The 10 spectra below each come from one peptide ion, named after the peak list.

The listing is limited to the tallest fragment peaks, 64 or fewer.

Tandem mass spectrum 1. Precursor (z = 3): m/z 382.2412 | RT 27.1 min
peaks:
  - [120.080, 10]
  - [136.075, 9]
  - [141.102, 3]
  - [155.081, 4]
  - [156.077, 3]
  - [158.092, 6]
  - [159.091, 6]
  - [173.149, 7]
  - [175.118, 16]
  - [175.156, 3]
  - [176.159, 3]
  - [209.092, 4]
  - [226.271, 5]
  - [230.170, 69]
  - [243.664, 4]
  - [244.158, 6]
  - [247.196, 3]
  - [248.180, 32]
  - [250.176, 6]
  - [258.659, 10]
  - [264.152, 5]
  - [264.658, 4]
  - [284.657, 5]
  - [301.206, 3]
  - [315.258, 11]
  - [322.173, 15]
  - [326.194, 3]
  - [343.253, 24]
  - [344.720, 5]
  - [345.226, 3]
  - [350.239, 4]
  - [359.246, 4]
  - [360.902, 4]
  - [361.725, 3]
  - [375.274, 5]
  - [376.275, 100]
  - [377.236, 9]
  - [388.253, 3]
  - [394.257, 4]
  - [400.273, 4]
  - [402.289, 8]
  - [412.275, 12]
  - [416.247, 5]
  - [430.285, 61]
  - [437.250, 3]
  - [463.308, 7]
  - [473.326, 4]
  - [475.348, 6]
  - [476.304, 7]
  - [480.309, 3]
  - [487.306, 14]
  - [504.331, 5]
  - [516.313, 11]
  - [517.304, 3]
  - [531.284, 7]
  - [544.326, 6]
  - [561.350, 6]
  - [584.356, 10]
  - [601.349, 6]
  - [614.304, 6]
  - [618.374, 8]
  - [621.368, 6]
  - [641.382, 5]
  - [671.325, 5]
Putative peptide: (tmt)-LSPGGQK(tmt)
Estimated confidence: secure, 99%
Chemical formula: C45[13C]8H91N11[15N]2O14; Monoisotopic mass: 1143.7018 Da; Error: +0.0 ppm; Intensity explained: 56%; Protein: Membrane-bound acylglycerophosphatidylinositol O-acyltransferase MBOAT7 (MBOAT7, Q96N66)
Labelled peaks:
PG internal: 155.081
cleaved tag: 230.170
y2-NH3^2: 244.158
a1: 315.258
b1: 343.253
y1-NH3: 359.246
y1: 376.275
a2: 402.289
b2-H2O: 412.275
b2: 430.285
y2-NH3: 487.306
y2: 504.331
y3-NH3: 544.326
y3: 561.350
b4: 584.356
y4-NH3: 601.349
y4: 618.374
b5: 641.382

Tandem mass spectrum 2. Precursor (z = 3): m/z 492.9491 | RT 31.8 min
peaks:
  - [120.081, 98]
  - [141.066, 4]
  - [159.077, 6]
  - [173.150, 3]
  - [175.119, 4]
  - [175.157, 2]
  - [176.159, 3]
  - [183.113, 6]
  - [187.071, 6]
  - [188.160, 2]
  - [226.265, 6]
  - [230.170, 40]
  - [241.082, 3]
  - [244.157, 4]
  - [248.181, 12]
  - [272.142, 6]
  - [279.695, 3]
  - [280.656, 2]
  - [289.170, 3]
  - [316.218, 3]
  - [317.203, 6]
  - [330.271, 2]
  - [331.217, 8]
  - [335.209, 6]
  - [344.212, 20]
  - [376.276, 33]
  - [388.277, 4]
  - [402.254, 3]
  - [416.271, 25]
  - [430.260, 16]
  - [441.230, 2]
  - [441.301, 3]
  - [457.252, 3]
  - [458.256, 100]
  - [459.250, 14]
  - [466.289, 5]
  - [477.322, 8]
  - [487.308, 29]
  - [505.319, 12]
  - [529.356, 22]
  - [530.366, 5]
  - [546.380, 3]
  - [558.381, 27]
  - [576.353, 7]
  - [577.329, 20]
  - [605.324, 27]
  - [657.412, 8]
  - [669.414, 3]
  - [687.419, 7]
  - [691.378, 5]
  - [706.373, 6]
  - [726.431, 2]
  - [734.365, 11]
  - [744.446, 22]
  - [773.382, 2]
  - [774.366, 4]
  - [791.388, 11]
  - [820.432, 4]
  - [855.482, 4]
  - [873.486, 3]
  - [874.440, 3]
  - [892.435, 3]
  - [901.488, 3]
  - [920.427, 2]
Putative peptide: (tmt)-SVLQEDAEK(tmt)
Estimated confidence: secure, 99%
Chemical formula: C58[13C]8H111N13[15N]2O22; Monoisotopic mass: 1475.8237 Da; Error: +1.2 ppm; Intensity explained: 28%; Protein: Rab GTPase-binding effector protein 1 (RABEP1, Q15276)
Labelled peaks:
cleaved tag: 230.170
y2-H2O^2: 244.157
b1: 317.203
y1: 376.276
a2: 388.277
b2: 416.271
y2-H2O: 487.308
y2: 505.319
b3: 529.356
y3: 576.353
b4: 657.412
y4: 691.378
y5: 820.432
a6: 873.486
b6: 901.488

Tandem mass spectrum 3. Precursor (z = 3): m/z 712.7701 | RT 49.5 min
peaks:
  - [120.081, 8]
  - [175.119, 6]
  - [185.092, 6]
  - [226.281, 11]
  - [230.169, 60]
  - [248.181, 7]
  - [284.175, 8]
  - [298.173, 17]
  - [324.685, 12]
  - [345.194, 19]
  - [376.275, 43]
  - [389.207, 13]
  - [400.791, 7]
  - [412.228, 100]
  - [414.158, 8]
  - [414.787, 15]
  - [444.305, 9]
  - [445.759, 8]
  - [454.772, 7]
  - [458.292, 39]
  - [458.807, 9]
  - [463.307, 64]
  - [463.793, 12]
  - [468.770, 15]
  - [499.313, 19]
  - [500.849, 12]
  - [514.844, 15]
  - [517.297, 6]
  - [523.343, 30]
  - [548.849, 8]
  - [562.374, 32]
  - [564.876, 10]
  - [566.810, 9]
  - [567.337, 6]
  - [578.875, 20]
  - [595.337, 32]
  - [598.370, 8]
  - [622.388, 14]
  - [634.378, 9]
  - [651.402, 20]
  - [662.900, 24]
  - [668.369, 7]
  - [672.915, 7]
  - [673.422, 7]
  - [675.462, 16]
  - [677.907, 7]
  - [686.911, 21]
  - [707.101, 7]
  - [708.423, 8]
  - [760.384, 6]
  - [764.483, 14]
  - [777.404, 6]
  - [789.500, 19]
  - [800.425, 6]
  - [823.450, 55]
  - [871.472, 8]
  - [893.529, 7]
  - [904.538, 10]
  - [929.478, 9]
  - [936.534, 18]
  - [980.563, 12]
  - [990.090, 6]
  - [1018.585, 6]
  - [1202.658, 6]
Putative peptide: (tmt)-K(tmt)LQSLQSELQFK(tmt)
Estimated confidence: secure, 99%
Chemical formula: C89[13C]12H169N20[15N]3O26; Monoisotopic mass: 2135.2923 Da; Error: -1.8 ppm; Intensity explained: 30%; Protein: ATR-interacting protein (ATRIP, Q8WXE1)
Labelled peaks:
immonium F: 120.081
cleaved tag: 230.169
y1: 376.275
b3^2: 414.787
b5^2: 514.844
y11^3: 517.297
y2: 523.343
b6^2: 578.875
b7^2: 622.388
y3-NH3: 634.378
y3: 651.402
b8-H2O^2: 677.907
b8^2: 686.911
precursor-NH3^3: 707.101
y4: 764.483
y5: 893.529
y6: 980.563

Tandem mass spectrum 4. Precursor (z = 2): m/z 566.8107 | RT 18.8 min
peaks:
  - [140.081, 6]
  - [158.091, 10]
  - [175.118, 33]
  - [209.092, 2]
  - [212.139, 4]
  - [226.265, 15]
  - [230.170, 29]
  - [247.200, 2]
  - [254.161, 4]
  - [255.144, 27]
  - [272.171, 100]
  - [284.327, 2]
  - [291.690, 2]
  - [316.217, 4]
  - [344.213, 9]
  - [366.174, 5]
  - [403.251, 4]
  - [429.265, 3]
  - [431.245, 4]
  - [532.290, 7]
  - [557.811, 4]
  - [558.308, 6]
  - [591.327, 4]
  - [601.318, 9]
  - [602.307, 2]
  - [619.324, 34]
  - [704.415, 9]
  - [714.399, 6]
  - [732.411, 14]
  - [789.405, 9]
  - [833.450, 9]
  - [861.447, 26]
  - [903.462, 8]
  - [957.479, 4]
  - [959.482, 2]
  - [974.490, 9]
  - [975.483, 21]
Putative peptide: (tmt)-NSTSIEPR
Estimated confidence: secure, 99%
Chemical formula: C44[13C]4H82N13[15N]O17; Monoisotopic mass: 1131.6087 Da; Error: -1.6 ppm; Intensity explained: 81%; Protein: Mitogen-activated protein kinase kinase kinase kinase 4 (MAP4K4, O95819)
Labelled peaks:
y1-NH3: 158.091
y1: 175.118
cleaved tag: 230.170
y2-H2O: 254.161
y2-NH3: 255.144
y2: 272.171
a1: 316.217
b1: 344.213
a2: 403.251
b2: 431.245
b3: 532.290
precursor-H2O^2: 557.811
precursor-NH3^2: 558.308
a4: 591.327
b4-H2O: 601.318
b4-NH3: 602.307
b4: 619.324
a5: 704.415
b5-H2O: 714.399
b5: 732.411
y7: 789.405
a6: 833.450
b6: 861.447

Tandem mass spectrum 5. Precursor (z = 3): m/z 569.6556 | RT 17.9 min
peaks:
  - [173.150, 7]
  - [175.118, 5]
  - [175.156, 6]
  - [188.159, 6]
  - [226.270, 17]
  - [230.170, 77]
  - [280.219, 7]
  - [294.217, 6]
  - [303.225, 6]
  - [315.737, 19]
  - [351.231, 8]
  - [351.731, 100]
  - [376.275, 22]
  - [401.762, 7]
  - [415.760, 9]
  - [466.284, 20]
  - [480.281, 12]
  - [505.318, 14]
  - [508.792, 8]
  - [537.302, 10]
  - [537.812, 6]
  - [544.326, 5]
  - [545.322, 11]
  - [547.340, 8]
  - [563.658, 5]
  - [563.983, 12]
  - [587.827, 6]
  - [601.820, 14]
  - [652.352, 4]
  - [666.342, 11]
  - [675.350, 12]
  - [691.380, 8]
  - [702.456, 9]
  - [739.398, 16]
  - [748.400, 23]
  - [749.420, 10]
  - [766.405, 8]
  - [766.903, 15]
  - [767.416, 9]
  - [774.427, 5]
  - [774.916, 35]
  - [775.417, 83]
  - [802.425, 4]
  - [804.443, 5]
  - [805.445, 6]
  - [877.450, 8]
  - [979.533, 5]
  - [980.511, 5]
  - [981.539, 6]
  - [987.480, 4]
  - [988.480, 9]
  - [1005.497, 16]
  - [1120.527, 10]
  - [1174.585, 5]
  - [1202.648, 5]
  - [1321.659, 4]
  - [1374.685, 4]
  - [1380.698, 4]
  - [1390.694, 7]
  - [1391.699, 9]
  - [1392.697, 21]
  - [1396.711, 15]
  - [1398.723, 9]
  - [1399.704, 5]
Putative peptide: (tmt)-K(tmt)DQEGGEEK(tmt)
Estimated confidence: secure, 99%
Chemical formula: C64[13C]12H126N15[15N]3O25; Monoisotopic mass: 1705.9455 Da; Error: -0.3 ppm; Intensity explained: 46%; Protein: Protein diaphanous homolog 1 (DIAPH1, O60610)
Labelled peaks:
cleaved tag: 230.170
b1^2: 294.217
b2^2: 351.731
y1: 376.275
b3^2: 415.760
b4^2: 480.281
y2: 505.318
b5^2: 508.792
b6^2: 537.302
precursor-H2O^3: 563.658
precursor-NH3^3: 563.983
b7^2: 601.820
b8^2: 666.342
y4: 691.380
b2: 702.456
y5: 748.400
y6: 877.450
y7-NH3: 988.480
y7: 1005.497
y8: 1120.527
b7: 1202.648

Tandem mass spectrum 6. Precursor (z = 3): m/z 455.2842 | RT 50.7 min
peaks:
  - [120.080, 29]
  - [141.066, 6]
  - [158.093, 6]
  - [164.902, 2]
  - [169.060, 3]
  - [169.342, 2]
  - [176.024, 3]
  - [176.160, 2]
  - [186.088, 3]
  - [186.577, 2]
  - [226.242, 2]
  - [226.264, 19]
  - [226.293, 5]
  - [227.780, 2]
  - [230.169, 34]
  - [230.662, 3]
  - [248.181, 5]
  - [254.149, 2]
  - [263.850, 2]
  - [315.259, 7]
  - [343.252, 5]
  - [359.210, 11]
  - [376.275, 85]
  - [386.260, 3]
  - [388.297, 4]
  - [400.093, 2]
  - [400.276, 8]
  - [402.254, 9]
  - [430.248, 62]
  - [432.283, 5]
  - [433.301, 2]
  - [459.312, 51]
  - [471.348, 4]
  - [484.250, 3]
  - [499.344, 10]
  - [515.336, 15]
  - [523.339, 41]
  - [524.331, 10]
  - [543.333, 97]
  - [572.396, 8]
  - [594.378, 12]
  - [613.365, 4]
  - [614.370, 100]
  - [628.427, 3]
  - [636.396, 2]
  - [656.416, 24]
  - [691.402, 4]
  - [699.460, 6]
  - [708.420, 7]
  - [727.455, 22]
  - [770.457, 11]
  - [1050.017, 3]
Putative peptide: (tmt)-EALINAFK(tmt)
Estimated confidence: secure, 99%
Chemical formula: C58[13C]8H108N12[15N]2O16; Monoisotopic mass: 1362.8277 Da; Error: +2.3 ppm; Intensity explained: 58%; Protein: [Pyruvate dehydrogenase [acetyl-transferring]]-phosphatase 1, mitochondrial (PDP1, Q9P0J1)
Labelled peaks:
immonium F: 120.080
NA-CO internal: 158.093
NA internal: 186.088
cleaved tag: 230.169
b1: 359.210
y1: 376.275
a2: 402.254
b2: 430.248
a3: 515.336
y2: 523.339
b3: 543.333
y3: 594.378
b4: 656.416
y4-NH3: 691.402
y4: 708.420
b5: 770.457

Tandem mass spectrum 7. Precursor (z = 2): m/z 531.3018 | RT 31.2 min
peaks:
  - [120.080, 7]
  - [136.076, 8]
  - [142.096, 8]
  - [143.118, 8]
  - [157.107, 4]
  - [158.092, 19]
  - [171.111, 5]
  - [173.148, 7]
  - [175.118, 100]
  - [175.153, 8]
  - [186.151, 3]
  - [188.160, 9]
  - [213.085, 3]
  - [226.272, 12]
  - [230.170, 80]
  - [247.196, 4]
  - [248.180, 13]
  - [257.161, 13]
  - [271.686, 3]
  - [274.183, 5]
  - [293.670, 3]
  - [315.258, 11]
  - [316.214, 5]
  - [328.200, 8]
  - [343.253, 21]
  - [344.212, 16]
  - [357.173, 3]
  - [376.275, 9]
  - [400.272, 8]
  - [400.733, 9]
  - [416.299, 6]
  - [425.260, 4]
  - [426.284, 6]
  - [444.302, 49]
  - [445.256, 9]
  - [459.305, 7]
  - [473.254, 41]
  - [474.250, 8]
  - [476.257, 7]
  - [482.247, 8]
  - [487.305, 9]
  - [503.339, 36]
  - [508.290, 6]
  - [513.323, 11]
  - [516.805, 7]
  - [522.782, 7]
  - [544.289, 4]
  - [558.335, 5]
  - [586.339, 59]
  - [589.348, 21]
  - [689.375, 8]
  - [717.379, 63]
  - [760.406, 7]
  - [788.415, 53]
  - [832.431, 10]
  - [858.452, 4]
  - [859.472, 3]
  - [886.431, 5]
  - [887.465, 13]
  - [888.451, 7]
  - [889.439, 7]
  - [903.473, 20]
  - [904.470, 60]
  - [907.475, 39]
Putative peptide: (tmt)-NELMAVR
Estimated confidence: secure, 98%
Chemical formula: C42[13C]4H81N12[15N]O13S; Monoisotopic mass: 1060.5902 Da; Error: -1.1 ppm; Intensity explained: 51%; Protein: GRIP and coiled-coil domain-containing protein 2 (GCC2, Q8IWJ2)
Labelled peaks:
AV-CO internal: 143.118
y1-H2O: 157.107
y1-NH3: 158.092
AV internal: 171.111
y1: 175.118
cleaved tag: 230.170
y2-NH3: 257.161
y2: 274.183
a1: 316.214
y3-NH3: 328.200
b1: 344.212
a2: 445.256
b2: 473.254
precursor-NH3^2: 522.782
b3: 586.339
y5: 589.348
b4: 717.379
b5: 788.415

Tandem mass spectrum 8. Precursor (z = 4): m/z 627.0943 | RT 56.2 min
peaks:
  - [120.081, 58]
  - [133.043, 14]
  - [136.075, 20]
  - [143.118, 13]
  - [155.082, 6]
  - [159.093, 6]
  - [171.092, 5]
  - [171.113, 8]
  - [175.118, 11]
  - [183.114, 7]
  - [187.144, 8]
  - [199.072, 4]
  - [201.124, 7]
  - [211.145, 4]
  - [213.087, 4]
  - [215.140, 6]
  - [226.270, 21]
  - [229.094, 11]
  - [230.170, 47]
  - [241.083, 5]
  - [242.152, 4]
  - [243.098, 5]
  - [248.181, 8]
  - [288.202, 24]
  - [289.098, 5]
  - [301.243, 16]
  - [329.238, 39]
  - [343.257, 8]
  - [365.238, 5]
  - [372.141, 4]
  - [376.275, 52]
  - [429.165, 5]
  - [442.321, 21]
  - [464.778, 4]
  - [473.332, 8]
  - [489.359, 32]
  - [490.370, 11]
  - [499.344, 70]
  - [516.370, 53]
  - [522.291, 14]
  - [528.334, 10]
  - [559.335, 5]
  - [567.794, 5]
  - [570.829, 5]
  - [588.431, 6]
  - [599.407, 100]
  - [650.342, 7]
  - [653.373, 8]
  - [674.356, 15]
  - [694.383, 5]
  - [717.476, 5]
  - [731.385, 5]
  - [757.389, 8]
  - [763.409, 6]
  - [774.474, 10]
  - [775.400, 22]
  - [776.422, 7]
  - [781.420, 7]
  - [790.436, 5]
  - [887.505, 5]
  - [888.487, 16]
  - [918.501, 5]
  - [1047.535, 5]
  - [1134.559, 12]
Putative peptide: (tmt)-DITDTLVAVTISEGAHHLDLR
Estimated confidence: secure, 99%
Chemical formula: C106[13C]4H182N29[15N]O36; Monoisotopic mass: 2504.3438 Da; Error: +1.7 ppm; Intensity explained: 20%; Protein: Lysosomal Pro-X carboxypeptidase (PRCP, P42785)
Labelled peaks:
y1: 175.118
cleaved tag: 230.170
y2: 288.202
b3: 559.335
y10^2: 567.794
y5: 653.373
b4: 674.356
b5-H2O: 757.389
b5: 775.400
y6: 790.436
b6: 888.487
y8: 918.501
y9: 1047.535
y10: 1134.559

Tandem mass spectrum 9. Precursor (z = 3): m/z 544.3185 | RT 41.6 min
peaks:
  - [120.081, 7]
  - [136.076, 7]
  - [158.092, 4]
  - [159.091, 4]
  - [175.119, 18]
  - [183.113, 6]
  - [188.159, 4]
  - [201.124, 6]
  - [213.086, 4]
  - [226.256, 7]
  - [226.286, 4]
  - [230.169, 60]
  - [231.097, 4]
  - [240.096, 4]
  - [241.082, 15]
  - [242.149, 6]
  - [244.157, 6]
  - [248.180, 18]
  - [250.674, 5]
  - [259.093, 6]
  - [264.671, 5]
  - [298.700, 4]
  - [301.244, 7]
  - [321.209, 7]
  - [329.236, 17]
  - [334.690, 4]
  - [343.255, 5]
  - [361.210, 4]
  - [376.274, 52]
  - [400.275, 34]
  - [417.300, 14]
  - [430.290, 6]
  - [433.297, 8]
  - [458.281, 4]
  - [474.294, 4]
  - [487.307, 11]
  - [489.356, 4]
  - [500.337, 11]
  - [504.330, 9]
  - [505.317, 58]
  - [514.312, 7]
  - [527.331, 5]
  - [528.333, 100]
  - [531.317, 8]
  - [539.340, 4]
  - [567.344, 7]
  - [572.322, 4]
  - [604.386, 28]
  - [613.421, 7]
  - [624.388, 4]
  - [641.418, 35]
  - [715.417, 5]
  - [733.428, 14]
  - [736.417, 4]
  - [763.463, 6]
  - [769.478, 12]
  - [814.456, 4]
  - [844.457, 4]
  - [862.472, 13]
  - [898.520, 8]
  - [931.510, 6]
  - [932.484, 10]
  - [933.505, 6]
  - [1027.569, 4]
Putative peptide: (tmt)-VAQLQEEVEK(tmt)
Estimated confidence: secure, 99%
Chemical formula: C66[13C]8H125N15[15N]2O23; Monoisotopic mass: 1629.9343 Da; Error: -0.4 ppm; Intensity explained: 68%; Protein: Pericentrin (PCNT, O95613)
Labelled peaks:
cleaved tag: 230.169
EE-CO internal: 231.097
EE-H2O internal: 241.082
QL internal: 242.149
y2-H2O^2: 244.157
EE internal: 259.093
a1: 301.244
b1: 329.236
y1: 376.274
b2: 400.275
y2-H2O: 487.307
a3: 500.337
y2: 505.317
b3: 528.333
y3: 604.386
a4: 613.421
b4-NH3: 624.388
b4: 641.418
y4-H2O: 715.417
y4: 733.428
b5: 769.478
y5-H2O: 844.457
y5: 862.472
b6: 898.520
b7: 1027.569

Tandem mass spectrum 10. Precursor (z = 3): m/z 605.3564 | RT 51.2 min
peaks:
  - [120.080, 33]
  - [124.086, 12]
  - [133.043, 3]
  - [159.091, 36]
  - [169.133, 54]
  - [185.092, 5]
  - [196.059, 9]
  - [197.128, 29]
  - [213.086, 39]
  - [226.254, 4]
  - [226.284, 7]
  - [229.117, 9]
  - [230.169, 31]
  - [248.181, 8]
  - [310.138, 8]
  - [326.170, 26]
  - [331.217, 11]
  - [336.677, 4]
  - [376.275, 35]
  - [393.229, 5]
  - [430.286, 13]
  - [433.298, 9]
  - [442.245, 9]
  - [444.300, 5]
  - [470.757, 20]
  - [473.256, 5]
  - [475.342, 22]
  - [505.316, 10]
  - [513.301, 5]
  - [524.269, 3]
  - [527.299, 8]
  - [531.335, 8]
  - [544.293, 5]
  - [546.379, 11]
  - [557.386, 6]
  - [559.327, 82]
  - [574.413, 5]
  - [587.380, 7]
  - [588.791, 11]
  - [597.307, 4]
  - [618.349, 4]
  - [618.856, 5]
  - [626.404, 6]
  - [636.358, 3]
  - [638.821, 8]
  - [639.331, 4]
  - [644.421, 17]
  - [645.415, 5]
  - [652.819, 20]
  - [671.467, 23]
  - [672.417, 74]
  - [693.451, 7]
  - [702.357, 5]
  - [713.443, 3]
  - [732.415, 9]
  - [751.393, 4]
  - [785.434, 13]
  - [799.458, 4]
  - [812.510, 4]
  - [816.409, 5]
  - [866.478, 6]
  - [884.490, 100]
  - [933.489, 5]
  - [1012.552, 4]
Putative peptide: (tmt)-ENAQLLNMPVVK(tmt)
Estimated confidence: probable, 90%
Chemical formula: C75[13C]8H142N18[15N]2O22S; Monoisotopic mass: 1813.0537 Da; Error: -3.5 ppm; Intensity explained: 17%; Protein: HAUS augmin-like complex subunit 3 (HAUS3, Q68CZ6)
Labelled peaks:
cleaved tag: 230.169
a1: 331.217
y1: 376.275
b2: 473.256
y2: 475.342
b3: 544.293
y3-NH3: 557.386
y3: 574.413
y4: 671.467
b5: 785.434
b7: 1012.552

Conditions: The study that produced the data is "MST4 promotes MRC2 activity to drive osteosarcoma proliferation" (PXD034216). Material from Homo sapiens was analysed. The peptides result from digestion with trypsin. How were the spectra acquired? On Orbitrap Fusion, using HCD.